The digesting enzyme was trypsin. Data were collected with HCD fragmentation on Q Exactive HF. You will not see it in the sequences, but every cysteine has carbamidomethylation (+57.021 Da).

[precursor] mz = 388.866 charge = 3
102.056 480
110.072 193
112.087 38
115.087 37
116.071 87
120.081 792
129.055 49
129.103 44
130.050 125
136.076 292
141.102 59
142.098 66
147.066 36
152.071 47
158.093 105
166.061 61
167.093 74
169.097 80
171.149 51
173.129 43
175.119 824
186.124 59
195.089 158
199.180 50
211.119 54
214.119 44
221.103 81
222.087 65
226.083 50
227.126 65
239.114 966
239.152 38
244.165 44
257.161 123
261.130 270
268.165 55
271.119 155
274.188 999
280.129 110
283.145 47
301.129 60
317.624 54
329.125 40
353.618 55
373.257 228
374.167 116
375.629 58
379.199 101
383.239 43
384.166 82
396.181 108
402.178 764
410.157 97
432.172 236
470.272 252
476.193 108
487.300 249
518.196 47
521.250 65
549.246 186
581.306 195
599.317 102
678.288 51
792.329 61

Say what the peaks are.
175.119 (y1 +R), 274.188 (y2 +V), 373.257 (y3 +V), 487.300 (y4 +N), 239.114 (b2 +TH), 402.178 (b3 +Y), 549.246 (b4 +F), 678.288 (b5 +E), 792.329 (b6 +N), 158.093 (y1-NH3), 257.161 (y2-NH3), 470.272 (y4-NH3), 599.317 (y5-NH3), 221.103 (b2-H2O), 384.166 (b3-H2O), 211.119 (a2), 521.250 (a4), 186.124 (int NV-CO), 214.119 (int NV), 301.129 (int HY), 102.056 (Imm-E), 110.072 (Imm-H), 112.087 (Imm-R-NH3), 120.081 (Imm-F), 136.076 (Imm-Y)

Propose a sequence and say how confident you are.
THYFENVVR
Confidence in the match: 0.99
Other candidates: none in contention